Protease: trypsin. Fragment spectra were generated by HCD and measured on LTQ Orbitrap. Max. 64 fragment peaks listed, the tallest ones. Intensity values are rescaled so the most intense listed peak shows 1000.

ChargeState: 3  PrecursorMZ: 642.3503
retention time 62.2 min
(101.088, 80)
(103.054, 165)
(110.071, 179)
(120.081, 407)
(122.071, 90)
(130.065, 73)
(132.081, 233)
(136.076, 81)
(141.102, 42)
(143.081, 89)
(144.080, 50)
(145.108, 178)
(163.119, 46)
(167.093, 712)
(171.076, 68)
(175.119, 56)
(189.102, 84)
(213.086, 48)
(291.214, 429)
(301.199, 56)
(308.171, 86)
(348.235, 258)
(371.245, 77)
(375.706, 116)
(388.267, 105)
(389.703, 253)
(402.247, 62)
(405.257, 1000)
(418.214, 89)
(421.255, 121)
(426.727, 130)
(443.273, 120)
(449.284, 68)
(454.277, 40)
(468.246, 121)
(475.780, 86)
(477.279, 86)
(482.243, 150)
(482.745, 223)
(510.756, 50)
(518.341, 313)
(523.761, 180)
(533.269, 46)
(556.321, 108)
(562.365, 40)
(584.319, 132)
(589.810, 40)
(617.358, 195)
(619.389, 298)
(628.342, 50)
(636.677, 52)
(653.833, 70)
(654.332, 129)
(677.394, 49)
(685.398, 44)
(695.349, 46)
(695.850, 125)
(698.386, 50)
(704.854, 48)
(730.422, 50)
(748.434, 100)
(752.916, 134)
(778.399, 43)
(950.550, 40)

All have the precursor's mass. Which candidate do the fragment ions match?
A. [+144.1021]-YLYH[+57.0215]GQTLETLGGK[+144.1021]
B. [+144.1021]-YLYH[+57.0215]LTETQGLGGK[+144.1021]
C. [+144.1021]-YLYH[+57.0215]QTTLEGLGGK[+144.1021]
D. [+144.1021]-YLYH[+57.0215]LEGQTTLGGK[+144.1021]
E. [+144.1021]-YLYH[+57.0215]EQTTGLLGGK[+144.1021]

Answer: A ([+144.1021]-YLYH[+57.0215]GQTLETLGGK[+144.1021]). Ion types: b and y; matched: 14 for A, 9 for B, 9 for C, 11 for D and 9 for E.

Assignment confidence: good, 90%
Explained peaks:
Imm-H	110.07
Imm-Y	136.08
cleaved tag	145.11
y1	291.21
b1	308.17
y2	348.24
b4²⁺	389.70
y3	405.26
b5²⁺	418.21
b2	421.26
b6²⁺	482.24
y4	518.34
b7-H2O²⁺	523.76
a3	556.32
b3	584.32
y5	619.39
precursor-NH3³⁺	636.68
b9²⁺	653.83
b10-H2O²⁺	695.35
y6-H2O	730.42
y6	748.43
b4	778.40